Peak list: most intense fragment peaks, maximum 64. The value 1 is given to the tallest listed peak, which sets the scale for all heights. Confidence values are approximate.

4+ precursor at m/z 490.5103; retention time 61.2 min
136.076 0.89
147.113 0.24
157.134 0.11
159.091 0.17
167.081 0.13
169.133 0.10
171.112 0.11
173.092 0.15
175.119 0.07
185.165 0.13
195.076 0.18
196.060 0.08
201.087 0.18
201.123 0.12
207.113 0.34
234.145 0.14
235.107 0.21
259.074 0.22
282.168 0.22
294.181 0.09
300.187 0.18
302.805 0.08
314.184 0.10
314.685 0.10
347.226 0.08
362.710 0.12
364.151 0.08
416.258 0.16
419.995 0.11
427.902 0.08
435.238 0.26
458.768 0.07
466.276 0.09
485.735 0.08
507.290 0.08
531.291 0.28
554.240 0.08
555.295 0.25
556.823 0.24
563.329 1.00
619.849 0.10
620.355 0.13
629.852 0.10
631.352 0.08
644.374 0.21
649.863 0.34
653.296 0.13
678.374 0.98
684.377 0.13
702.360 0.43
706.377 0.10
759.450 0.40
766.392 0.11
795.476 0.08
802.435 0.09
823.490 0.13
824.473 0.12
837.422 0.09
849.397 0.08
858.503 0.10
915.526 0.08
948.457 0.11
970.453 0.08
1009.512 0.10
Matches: {"YAEALGLDHMVPVPYRK": "99%"}
Formula: C90H139N23O24S
Precursor error: +1.9 ppm
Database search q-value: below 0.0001
Stretches of unproven order: Y1-A2, A4-L5, G6-H9, M10-V11, P12-V13, Y15-R16
Fragment ions: y4 at 563.33; imm. Y at 136.08; y6 at 759.45; a2 at 207.11; y9-NH3++ at 555.30; y1 at 147.11; y4++ at 282.17; b2 at 235.11; y12++ at 706.38; y3 at 466.28; internal-PVP at 294.18; b9++ at 485.74; b3 at 364.15; b9 at 970.45

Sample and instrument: Sample from Mus musculus. The digesting enzyme was trypsin. Spectra from Q Exactive HF-X, fragmentation method HCD.